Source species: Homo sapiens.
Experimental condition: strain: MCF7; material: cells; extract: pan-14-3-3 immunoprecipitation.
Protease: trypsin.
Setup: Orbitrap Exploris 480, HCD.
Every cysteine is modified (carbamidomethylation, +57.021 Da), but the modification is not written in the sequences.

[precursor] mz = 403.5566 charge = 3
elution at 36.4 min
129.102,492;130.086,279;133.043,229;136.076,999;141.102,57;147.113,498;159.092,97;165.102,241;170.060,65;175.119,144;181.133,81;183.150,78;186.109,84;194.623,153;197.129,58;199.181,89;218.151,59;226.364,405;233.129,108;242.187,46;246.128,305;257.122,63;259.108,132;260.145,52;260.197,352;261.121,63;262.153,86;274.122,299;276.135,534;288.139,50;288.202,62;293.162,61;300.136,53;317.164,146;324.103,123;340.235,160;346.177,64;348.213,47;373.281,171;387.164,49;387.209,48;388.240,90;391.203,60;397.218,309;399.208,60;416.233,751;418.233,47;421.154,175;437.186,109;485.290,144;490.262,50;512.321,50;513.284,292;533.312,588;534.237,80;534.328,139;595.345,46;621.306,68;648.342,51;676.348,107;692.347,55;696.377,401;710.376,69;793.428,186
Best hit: KMGVPYCIIK
Chance of being right: 0.99
Theoretical neutral mass: 1207.6457 Da
Precursor mass error: +1.9 ppm
Explained intensity: 69%
Bonds covered: 8 of 9
Observed mass: 1207.648 Da
What each peak is:
mz,ion
147.113,y1 +K
260.197,y2 +I
373.281,y3 +I
533.312,y4 +C
696.377,y5 +Y
793.428,y6 +P
397.218,y6++
260.145,b2 +KM
317.164,b3 +G
416.233,b4 +V
513.284,b5 +P
676.348,b6 +Y
129.102,y1-H2O
130.086,y1-NH3
242.187,y2-H2O
300.136,b3-NH3
399.208,b4-NH3
388.240,a4
485.290,a5
197.129,int. VP
233.129,int. PY-CO
246.128,int. CI-CO
261.121,int. PY
274.122,int. CI
288.139,int. MGV
324.103,int. YC
387.209,int. CII
421.154,int. PYC
437.186,int. YCI
534.237,int. PYCI
133.043,imm. C(cam)
136.076,imm. Y